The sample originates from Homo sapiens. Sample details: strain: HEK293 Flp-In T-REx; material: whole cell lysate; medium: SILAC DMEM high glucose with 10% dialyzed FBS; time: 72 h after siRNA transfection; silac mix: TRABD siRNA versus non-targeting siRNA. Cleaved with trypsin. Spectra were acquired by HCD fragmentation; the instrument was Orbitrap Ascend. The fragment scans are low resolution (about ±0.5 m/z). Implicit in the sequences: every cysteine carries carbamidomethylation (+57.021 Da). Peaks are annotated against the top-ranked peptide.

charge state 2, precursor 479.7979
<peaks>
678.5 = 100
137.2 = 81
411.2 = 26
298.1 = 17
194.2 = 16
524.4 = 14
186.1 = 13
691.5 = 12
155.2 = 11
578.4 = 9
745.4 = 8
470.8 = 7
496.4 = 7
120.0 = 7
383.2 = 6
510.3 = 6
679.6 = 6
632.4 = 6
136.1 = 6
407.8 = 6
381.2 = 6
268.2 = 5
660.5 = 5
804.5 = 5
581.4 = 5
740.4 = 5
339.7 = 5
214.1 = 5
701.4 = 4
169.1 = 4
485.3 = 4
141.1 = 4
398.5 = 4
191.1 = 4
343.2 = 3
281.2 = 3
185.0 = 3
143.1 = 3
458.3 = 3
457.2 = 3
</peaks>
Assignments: 137.2 y1-H2O+; 155.2 y1+; 268.2 y2+; 281.2 b3+; 339.7 y6++; 381.2 y3+; 407.8 y7++; 470.8 precursor-H2O++; 510.3 y4+; 578.4 b6+; 581.4 y5+; 660.5 y6-H2O+; 678.5 y6+; 679.6 y6+ iso1; 691.5 b7+; 804.5 b8+
Putative IDs: {"SGK(+8.01)PAELLK(+8.01)": "very high"}
Modified residues: a heavy SILAC label on K3 and a heavy SILAC label on K9
Elemental formula: C30[13C]12H75N7[15N]4O13
Calculated mass: 957.5830 Da
Mass error: -1.8 ppm
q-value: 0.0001
Organism: Homo sapiens
Stretches of unproven order: S1-G2